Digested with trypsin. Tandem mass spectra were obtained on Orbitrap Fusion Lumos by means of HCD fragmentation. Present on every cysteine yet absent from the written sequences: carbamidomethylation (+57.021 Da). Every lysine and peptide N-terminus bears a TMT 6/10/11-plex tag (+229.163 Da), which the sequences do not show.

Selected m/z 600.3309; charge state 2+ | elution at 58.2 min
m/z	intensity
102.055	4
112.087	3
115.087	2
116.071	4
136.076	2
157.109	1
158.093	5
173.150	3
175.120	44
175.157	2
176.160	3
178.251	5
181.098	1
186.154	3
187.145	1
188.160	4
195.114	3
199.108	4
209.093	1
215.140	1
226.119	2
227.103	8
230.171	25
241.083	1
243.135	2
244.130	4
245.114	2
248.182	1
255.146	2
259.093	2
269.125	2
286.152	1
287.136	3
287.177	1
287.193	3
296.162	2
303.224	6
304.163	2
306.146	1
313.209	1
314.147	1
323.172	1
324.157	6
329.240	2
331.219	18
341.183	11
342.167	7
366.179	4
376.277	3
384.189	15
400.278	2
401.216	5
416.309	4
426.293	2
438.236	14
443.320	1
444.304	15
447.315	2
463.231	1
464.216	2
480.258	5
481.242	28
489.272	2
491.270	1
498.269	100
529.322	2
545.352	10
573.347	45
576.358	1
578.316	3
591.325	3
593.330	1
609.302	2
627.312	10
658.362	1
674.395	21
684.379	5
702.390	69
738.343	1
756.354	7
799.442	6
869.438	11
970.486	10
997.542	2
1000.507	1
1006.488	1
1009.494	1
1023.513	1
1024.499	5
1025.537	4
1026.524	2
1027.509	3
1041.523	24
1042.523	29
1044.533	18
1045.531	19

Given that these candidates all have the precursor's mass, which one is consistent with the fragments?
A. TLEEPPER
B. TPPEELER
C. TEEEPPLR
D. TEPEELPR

The answer is TLEEPPER, option A.

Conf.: very high, 99%
Annotation: 102.055 is E immonium, 112.087 is R-NH3 immonium, 157.109 is y1-H2O, 158.093 is y1-NH3, 175.120 is y1, 195.114 is int. PP, 199.108 is int. EP-CO, 209.093 is int. EP-H2O, 215.140 is int. LE-CO, 227.103 is int. EP, 230.171 is tag ion, 241.083 is int. EE-H2O, 243.135 is int. LE, 259.093 is int. EE, 286.152 is y2-H2O, 287.136 is y2-NH3, 303.224 is a1, 304.163 is y2, 306.146 is int. EPP-H2O, 324.157 is int. EPP, 331.219 is b1, 384.189 is y3-NH3, 401.216 is y3, 416.309 is a2, 426.293 is b2-H2O, 444.304 is b2, 480.258 is y4-H2O, 481.242 is y4-NH3, 498.269 is y4, 545.352 is a3, 573.347 is b3, 591.325 is parent-H2O^2, 609.302 is y5-H2O, 627.312 is y5, 674.395 is a4, 684.379 is b4-H2O, 702.390 is b4, 738.343 is y6-H2O, 756.354 is y6, 799.442 is b5, 869.438 is y7, 997.542 is a7, 1025.537 is b7